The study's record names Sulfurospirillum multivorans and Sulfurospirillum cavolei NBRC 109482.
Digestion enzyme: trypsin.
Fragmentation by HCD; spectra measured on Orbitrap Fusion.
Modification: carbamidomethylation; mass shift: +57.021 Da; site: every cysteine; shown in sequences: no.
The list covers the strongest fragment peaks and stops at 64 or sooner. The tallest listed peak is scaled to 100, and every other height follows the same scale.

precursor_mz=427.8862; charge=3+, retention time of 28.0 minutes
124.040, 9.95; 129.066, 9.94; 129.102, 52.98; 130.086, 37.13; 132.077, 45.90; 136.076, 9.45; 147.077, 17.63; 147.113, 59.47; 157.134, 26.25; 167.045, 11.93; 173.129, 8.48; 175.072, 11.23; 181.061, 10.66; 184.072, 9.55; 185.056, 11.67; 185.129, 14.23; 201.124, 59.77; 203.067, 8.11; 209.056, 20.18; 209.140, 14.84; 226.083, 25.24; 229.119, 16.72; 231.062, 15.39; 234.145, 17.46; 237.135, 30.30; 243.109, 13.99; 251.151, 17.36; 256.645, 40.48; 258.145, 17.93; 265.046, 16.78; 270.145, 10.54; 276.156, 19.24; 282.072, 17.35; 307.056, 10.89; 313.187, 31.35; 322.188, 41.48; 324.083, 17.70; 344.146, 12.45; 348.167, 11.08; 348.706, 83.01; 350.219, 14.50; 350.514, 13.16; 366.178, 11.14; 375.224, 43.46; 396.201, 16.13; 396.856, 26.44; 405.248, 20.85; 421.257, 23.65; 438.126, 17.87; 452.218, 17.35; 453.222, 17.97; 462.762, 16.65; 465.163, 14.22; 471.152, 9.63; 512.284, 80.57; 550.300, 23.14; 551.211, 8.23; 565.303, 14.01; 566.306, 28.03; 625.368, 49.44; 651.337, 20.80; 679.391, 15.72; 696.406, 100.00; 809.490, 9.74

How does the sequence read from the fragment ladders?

A precursor at m/z 427.8862 with charge 3+ means a neutral mass of 1280.637 Da.

y series | from C-terminus | start H2O + H+ (19.018):
y1 147.113: +128.095 = K
y2 276.156: +129.043 = E
y3 375.224: +99.068 = V
y4 512.284: +137.060 = H
y5 625.368: +113.084 = L/I
y6 696.406: +71.038 = A
y7 809.490: +113.084 = L/I
Last y ion to whole peptide (MH+): 472.15 = unidentified residues

Partial sequence: [gap 472.15]LALHVEK. L stands for leucine or isoleucine, which have the same mass.

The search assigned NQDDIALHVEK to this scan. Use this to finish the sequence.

NQDD accounts for the 472.15 gap (calc. 472.155).
Whole peptide: calculated 1280.636 Da, measured 1280.637.

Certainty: secure
What each peak is: 129.10 y(1)-H2O; 130.09 y(1)-NH3; 147.11 y(1); 157.13 int. IA-CO; 185.13 int. IA; 201.12 int. DI-CO; 203.07 int. DD-CO; 209.14 int. HV-CO; 226.08 b(2)-NH3; 229.12 int. DI; 231.06 int. DD; 237.14 int. HV; 243.11 b(2); 251.15 int. LH; 256.65 y(4)++; 258.15 y(2)-H2O; 276.16 y(2); 313.19 y(5)++; 322.19 int. ALH; 344.15 int. DDI; 348.17 int. HVE-H2O; 348.71 y(6)++; 350.22 int. LHV; 366.18 int. HVE; 375.22 y(3); 405.25 y(7)++; 421.26 int. ALHV; 462.76 y(8)++; 512.28 y(4); 625.37 y(5); 696.41 y(6); 809.49 y(7)